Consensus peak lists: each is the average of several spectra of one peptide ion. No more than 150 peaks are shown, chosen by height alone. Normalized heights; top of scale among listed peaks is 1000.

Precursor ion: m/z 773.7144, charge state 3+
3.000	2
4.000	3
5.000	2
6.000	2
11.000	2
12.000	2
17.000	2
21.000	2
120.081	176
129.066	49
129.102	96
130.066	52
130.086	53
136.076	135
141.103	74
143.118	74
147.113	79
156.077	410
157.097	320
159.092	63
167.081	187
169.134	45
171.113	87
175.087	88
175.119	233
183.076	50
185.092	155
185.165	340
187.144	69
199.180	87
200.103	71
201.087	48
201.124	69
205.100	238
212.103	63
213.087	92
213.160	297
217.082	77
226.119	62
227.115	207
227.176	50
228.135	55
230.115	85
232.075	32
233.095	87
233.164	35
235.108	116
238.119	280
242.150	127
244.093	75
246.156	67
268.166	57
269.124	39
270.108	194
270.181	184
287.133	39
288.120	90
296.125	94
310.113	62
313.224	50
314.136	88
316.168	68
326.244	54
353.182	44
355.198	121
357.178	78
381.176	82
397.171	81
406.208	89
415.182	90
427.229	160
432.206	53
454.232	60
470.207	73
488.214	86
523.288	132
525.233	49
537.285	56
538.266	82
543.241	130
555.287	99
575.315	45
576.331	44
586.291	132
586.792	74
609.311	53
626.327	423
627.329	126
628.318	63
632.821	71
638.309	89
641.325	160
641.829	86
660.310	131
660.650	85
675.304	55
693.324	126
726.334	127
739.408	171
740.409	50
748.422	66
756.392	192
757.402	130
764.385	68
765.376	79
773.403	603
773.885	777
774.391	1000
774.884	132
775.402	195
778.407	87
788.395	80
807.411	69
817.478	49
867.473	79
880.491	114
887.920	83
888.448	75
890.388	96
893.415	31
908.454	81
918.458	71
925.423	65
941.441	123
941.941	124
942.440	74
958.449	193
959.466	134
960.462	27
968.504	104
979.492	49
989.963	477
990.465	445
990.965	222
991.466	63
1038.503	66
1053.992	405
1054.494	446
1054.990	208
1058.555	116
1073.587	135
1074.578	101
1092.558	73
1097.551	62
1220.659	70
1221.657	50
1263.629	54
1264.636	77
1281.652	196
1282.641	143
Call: TMPSAPAPDGLPSETQIAQSLAH
Confidence: 99%
PTMs: none
Calculated monoisotopic mass: 2318.1213 Da
Bond coverage: 13 of 22
Protein match: Acyl-CoA thioesterase 2 (tesB, P0AGG2)
Residues: 120-142
Taxon: Escherichia coli
Order not fixed by the main ion series: T1-M2, P3-A5, P6-G10, P12-S13, S20-L21
Fragment assignments: y1+ = 156.077; a2+ = 205.100; y2+ = 227.115; b2+ = 233.095; int GLP = 268.166; int AQS-H2O = 269.124; int PDG = 270.108; int AQS = 287.133; int PSE-H2O = 296.125; int PSE = 314.136; int PSAP = 353.182; int GLPS = 355.198; int PAPD = 381.176; int PSET = 415.182; y4+ = 427.229; b5-H2O+ = 470.207; b5+ = 488.214; y5-H2O+ = 537.285; y5-NH3+ = 538.266; int PSETQ = 543.241; y5+ = 555.287; y6-NH3+ = 609.311; y6+ = 626.327; y6+ 13C = 627.329; y12-NH3++ = 632.821; b7-H2O+ = 638.309; y12++ = 641.325; y12++ 13C = 641.829; y7+ = 739.408; y7+ 13C = 740.409; y8+ = 867.473; b10+ = 925.423; y9+ = 968.504; b11+ = 1038.503; y10+ = 1097.551; y12-H2O+ = 1263.629; y12-NH3+ = 1264.636; y12+ = 1281.652; y12+ 13C = 1282.641

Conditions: Sampled organism(s): Escherichia coli. For these spectra the fragmentation method was HCD.